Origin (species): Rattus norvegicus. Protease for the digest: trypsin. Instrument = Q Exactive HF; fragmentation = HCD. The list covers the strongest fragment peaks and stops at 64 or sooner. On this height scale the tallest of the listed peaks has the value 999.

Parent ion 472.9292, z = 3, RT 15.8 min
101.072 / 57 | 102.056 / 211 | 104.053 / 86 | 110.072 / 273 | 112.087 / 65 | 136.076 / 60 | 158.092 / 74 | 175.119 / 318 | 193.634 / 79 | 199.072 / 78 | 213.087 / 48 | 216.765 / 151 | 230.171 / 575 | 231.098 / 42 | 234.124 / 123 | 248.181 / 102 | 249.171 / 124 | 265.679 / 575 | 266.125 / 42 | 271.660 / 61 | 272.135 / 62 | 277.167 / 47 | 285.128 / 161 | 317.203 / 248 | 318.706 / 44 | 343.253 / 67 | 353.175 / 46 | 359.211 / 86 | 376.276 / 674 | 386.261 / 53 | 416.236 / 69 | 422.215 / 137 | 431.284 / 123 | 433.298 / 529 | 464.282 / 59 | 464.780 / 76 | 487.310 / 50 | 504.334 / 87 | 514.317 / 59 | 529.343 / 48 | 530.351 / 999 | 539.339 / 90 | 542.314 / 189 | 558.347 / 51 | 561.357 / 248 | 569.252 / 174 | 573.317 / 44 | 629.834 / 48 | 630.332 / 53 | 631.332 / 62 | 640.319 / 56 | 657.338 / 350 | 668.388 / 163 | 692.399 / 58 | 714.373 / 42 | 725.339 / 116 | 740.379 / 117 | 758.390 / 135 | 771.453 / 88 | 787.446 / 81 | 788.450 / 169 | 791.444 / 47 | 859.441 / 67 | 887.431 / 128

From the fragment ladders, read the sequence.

A neutral mass of 1415.766 Da follows from the precursor at m/z 472.9292 with charge 3+.

y ladder (C-terminus first), start = water + proton (19.018):
y1 376.276: +357.258 = K(+229.16)
y2 433.298: +57.022 = G
y3 530.351: +97.053 = P
How far from the last y ion to MH+? 886.42 = a gap that this step does not resolve

From the N-terminus, the b series, with one proton (1.007) as its origin:
b1 317.203: +316.196 = S with the terminal +229.16
b3 542.314: +225.111 = a mass that would fit P + Q
b4 657.338: +115.024 = D
b5 758.390: +101.052 = T
b6 887.431: +129.041 = E
How far from the last b ion to MH+ minus water? 511.33 = a gap that this step does not resolve

From these steps alone: [TMT6plex]-S[gap 225.111]DTEPGK[TMT6plex].

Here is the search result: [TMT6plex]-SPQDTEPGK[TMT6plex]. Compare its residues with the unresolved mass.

PQ accounts for the 225.111 gap (calc. 225.111).
Total: 1415.766 Da calculated, 1415.766 Da from the precursor.

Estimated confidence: almost certain
Identified fragments: 376.28: y1; 433.30: y2; 530.35: y3; 265.68: y3(2+); 317.20: b1; 542.31: b3; 657.34: b4; 758.39: b5; 887.43: b6; 640.32: b4-NH3; 740.38: b5-H2O; 386.26: a2; 514.32: a3; 859.44: a6; 213.09: int(TE-H2O); 231.10: int(TE); 101.07: imm. Q; 102.06: imm. E; 230.17: cleaved tag